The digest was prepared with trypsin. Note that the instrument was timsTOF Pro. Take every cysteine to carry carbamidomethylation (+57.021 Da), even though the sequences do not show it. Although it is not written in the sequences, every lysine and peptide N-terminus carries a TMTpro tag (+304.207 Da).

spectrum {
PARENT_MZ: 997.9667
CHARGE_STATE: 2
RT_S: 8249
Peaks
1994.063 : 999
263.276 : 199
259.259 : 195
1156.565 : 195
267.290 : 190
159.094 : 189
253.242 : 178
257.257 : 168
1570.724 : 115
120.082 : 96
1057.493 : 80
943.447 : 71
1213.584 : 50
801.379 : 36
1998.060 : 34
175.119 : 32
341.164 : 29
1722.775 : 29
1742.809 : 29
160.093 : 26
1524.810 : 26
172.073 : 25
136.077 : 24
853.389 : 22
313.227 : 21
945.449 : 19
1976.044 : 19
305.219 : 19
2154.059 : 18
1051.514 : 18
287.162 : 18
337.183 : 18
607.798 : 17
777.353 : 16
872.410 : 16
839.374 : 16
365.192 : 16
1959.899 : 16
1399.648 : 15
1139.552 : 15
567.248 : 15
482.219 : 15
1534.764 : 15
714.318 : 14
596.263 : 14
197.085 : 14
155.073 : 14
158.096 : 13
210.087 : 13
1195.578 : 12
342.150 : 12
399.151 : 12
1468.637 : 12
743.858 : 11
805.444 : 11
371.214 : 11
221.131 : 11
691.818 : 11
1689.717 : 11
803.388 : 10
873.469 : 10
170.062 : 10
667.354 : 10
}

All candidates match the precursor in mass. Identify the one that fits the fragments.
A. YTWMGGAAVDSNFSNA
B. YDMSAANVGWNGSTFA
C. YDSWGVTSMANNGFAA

Choose B, YDMSAANVGWNGSTFA.

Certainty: 99%
Marked peaks: b8+ = 1156.565, Imm-W = 159.094, b12+ = 1570.724, Imm-F = 120.082, b7+ = 1057.493, b6+ = 943.447, b9+ = 1213.584, b4+ = 801.379, Imm-Y = 136.077, b5+ = 872.410, y8+ = 839.374, b10+ = 1399.648, b8-NH3+ = 1139.552, y5+ = 482.219, y6+ = 596.263, b9-H2O+ = 1195.578